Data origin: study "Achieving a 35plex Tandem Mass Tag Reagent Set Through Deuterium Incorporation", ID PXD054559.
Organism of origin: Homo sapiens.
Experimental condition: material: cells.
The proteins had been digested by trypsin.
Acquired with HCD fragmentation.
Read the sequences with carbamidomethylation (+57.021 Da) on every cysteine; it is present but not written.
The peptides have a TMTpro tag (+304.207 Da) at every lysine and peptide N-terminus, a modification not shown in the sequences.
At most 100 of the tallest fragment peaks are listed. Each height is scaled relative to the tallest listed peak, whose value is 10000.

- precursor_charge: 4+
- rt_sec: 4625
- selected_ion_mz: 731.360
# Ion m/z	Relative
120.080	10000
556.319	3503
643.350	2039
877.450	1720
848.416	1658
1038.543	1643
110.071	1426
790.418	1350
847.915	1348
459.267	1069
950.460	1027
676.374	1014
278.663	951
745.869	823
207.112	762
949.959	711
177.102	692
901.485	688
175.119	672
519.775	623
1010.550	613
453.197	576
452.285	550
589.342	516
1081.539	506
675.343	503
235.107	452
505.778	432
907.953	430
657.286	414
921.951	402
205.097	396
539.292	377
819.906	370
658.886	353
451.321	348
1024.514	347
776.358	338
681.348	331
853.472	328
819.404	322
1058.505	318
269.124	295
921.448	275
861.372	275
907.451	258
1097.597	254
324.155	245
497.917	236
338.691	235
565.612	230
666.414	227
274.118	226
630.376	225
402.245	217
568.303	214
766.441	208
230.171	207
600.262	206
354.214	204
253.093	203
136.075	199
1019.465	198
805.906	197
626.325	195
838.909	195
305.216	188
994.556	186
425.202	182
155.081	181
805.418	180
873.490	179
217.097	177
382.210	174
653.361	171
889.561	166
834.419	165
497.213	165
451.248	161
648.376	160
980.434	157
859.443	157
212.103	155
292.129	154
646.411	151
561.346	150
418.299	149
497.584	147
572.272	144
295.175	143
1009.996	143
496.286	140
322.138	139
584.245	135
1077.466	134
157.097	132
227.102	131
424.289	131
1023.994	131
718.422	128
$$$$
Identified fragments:
mz,ion
110.071,H immonium
120.080,F immonium
155.081,int PG
175.119,y1
177.102,int FG-CO
205.097,int FG
207.112,int FS-CO
212.103,int PGG
217.097,int FS-H2O
227.102,int PE
235.107,int FS
269.124,int PGGG
274.118,int GFS-H2O
278.663,y6++
292.129,int GFS
295.175,b2++
305.216,tag ion
322.138,int SFS
324.155,int PPE
338.691,b3++
382.210,int PGGGI
402.245,y4
424.289,a1
451.248,b5++
452.285,b1
453.197,int PPEE
459.267,y5
497.584,b10+++
497.917,b10+++ M+1
519.775,b6++
539.292,y6-NH3
556.319,y6
561.346,a2
565.612,b12+++
568.303,b7++
589.342,b2
600.262,int PPEEF
626.325,y7-NH3
643.350,y7
648.376,a3
657.286,int PPEEFG
676.374,b3
681.348,b9++
745.869,b10++
790.418,y8
819.404,b11++
819.906,b11++ M+1
838.909,b12-H2O++
847.915,b12++
848.416,b12++ M+1
859.443,y9-H2O
873.490,a5
877.450,y9
901.485,b5
921.448,b13++
921.951,b13++ M+1
949.959,b14++
950.460,b14++ M+1
1010.550,a6
1024.514,y10
1038.543,b6
1058.505,b16-NH3++
1081.539,y11
Peptide matches:
#1 FHSPQHPPEEFGFGFSFSPGGGIR: 99%
Modifications: only the fixed ones
Elemental formula: C131[13C]7H189N33[15N]2O36
Intensity explained: 85%
Backbone bonds with an ion: 19 of 23
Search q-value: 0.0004
From protein: HCLS1-associated protein X-1 (HAX1, O00165)
Order not shown by the fragments: P4-Q5, P8-E9, G21-I23